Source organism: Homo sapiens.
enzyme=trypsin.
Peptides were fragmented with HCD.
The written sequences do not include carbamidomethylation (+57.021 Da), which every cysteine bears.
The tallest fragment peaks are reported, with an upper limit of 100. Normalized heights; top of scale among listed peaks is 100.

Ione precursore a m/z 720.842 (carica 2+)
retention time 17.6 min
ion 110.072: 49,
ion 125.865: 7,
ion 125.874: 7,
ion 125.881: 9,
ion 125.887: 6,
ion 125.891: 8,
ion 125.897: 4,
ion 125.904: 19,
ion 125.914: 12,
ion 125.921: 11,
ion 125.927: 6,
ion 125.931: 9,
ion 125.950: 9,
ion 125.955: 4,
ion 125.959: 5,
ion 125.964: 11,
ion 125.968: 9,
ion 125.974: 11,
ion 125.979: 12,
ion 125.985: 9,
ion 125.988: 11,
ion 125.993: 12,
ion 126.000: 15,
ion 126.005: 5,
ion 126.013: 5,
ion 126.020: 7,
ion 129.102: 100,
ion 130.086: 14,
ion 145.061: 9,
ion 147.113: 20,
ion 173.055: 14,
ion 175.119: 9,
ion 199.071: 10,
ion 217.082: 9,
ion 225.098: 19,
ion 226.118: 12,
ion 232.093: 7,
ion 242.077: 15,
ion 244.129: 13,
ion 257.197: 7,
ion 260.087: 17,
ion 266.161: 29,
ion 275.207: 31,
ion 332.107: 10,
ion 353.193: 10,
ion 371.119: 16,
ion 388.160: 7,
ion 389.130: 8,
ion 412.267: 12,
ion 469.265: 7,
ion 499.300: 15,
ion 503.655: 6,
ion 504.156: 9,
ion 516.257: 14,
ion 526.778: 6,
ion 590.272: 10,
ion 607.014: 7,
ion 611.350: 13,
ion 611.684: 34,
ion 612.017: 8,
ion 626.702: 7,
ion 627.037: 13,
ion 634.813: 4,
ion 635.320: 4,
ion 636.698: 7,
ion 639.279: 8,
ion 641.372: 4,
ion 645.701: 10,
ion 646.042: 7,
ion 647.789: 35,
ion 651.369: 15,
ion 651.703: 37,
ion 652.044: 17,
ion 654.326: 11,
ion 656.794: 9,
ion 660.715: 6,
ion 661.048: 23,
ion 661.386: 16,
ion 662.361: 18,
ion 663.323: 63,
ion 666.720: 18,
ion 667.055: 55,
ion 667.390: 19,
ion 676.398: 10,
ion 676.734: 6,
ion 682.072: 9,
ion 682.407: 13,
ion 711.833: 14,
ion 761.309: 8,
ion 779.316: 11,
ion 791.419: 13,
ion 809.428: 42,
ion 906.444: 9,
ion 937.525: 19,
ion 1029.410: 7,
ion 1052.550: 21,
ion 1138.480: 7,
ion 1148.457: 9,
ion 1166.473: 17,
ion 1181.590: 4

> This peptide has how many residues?
12 residues long.

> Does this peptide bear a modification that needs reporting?
No, none to report.

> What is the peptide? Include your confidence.
DGSEDKFYSHKK
Confidence: near certain

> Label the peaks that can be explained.
mz,ion
110.072,imm H
129.102,y1-H2O
130.086,y1-NH3
145.061,a2
147.113,y1
173.055,b2
232.093,a3
242.077,b3-H2O
257.197,y2-H2O
260.087,b3
275.207,y2
332.107,internal SED
353.193,internal SHK
371.119,b4-H2O
388.160,internal YSH
389.130,b4
412.267,y3
469.265,y7^2+
499.300,y4
504.156,b5
516.257,internal YSHK
526.778,y8^2+
634.813,y10^2+
635.320,y10^2+ isotope
639.279,b11-NH3^2+
647.789,b11^2+
654.326,y11-H2O^2+
662.361,y5
663.323,y11^2+
711.833,precursor-H2O^2+
761.309,b7-H2O
779.316,b7
791.419,y6-H2O
809.428,y6
937.525,y7
1029.410,b9
1052.550,y8
1138.480,a10
1148.457,b10-H2O
1166.473,b10
1181.590,y9

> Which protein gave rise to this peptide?
Phosphatidylinositol 3,4,5-trisphosphate 5-phosphatase 1 (INPP5D, Q92835), residues 332 to 343.

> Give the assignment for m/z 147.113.
The annotation at m/z 147.113 is y1, which stands for the last residue (K), charge 1+.

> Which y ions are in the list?
y1, y2, y3, y4, y5, y6, y7, y8, y9, y10 and y11.